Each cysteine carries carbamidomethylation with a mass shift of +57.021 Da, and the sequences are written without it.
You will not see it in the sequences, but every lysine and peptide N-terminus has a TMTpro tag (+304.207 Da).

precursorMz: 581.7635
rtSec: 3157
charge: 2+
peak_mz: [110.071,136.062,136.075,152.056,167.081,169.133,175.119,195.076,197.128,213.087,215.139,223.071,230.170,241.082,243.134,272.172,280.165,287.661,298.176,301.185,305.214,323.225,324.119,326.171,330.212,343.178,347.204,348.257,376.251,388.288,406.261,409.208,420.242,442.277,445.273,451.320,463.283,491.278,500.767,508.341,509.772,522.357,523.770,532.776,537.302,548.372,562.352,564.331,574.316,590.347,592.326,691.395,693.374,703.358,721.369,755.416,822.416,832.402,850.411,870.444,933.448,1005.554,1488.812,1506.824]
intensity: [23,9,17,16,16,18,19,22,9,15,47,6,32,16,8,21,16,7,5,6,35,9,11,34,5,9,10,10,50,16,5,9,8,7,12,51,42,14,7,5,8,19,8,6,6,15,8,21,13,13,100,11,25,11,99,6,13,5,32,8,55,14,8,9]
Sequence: ASEEET(ph)I
ID confidence: secure, 99%
Lower-ranked matches: none in contention
Theoretical neutral mass: 1161.5127 Da
Cleavages seen: 5 of 6
From protein: Metal transporter CNNM4 (Cnnm4, Q69ZF7)
Residues: 765-771
Taxon: Mus musculus
Residues the ladder does not order: T6-I7
Fragment annotation: y2-H3PO4 (215.139); intact tag (305.214); a1 (348.257); b1 (376.251); b2-H2O (445.273); b2 (463.283); parent-H3PO4 2+ (532.776); a3 (564.331); b3-H2O (574.316); b3 (592.326); a4 (693.374); b4-H2O (703.358); b4 (721.369); a5 (822.416); b5-H2O (832.402); b5 (850.411); b6-H3PO4 (933.448)

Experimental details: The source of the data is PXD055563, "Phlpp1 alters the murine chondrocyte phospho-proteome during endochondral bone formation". The sample was sourced from Mus musculus. Conditions of this sample: material: chondrocytes; extract: phosphopeptide enriched (Fe-NTA); fraction: 09. The protein sample was treated with trypsin for digestion. What were the spectra measured on? Orbitrap Fusion Lumos.